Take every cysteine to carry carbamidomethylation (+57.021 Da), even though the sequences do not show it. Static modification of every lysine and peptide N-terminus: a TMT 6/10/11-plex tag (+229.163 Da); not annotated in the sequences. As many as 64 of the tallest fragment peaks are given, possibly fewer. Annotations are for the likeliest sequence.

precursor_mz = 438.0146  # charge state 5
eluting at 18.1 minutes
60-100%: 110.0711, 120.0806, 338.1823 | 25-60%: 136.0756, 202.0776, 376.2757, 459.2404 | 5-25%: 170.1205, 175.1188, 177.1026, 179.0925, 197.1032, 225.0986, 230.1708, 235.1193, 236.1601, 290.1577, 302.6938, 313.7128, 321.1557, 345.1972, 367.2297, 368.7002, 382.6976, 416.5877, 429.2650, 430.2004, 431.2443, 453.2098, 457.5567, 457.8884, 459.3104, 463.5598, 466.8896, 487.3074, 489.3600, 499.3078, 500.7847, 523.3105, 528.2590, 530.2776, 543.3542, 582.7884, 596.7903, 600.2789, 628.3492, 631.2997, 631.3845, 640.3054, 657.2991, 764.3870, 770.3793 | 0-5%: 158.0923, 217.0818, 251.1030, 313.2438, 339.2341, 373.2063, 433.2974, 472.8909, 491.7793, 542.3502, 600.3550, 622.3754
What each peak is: 175.1188 -> y1 | 338.1823 -> y2 | 453.2098 -> y3 | 600.2789 -> y4 | 657.2991 -> y5 | 770.3793 -> y6 | 345.1972 -> b1 | 459.2404 -> b2 | 530.2776 -> b3 | 764.3870 -> b5 | 382.6976 -> b5++ | 528.2590 -> b7++ | 596.7903 -> b8++ | 640.3054 -> b9++ | 472.8909 -> b10+++ | 158.0923 -> y1-NH3 | 321.1557 -> y2-NH3 | 631.2997 -> b9-H2O++ | 431.2443 -> a2 | 197.1032 -> HS-CO internal | 225.0986 -> HS internal | 235.1193 -> PH internal | 110.0711 -> imm H | 120.0806 -> imm F | 136.0756 -> imm Y | 230.1708 -> whole tag
Ranked matches:
- DNAPHYQHSHIGFN(+0.98)YR [99%]
Modifications: deamidation on N14
Error: +3.4 ppm
Bonds covered: 13 of 15
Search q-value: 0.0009
Neutral mass: 2185.037 Da
Residues the ladder does not order: P4-H5, Y6-Q7

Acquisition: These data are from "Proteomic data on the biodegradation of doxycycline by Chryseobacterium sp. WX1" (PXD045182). Origin (species): Chryseobacterium sp. P567. The sample: strain: WX1; material: cells; time: 24 h; medium: doxycycline degradation medium. enzyme=trypsin. Setup: Orbitrap Exploris 480, HCD.